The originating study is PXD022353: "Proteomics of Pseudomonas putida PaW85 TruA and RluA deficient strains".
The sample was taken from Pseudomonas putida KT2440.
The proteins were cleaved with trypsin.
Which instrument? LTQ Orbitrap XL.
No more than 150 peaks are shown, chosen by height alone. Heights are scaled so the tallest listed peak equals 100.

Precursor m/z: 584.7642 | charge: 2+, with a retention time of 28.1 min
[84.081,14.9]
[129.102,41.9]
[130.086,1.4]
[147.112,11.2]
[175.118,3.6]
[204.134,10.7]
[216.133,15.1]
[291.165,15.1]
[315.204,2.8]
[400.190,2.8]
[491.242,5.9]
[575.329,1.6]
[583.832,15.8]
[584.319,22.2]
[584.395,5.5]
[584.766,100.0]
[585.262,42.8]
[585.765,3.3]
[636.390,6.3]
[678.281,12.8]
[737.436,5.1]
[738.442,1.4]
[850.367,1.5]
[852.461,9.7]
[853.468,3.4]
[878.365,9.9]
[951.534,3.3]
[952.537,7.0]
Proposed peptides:
1. RAGDYDAESGK, high, 99%
Mods: none | Mass error: -1.5 ppm | Share of listed intensity explained: 73% | Cleavages seen: 5 of 10 | Source protein: Retropepsin-like aspartic endopeptidase domain-containing protein (PP_2332, Q88KF8)
Identified fragments:
imm. K-NH3	84.081
y1-H2O	129.102
y1-NH3	130.086
y1	147.112
y2	204.134
y3	291.165
b4	400.190
y5	491.242
p 2+	584.766
p 2+ isotope	585.262
p 2+ 2nd isotope	585.765
b6	678.281
a8	850.367
b8	878.365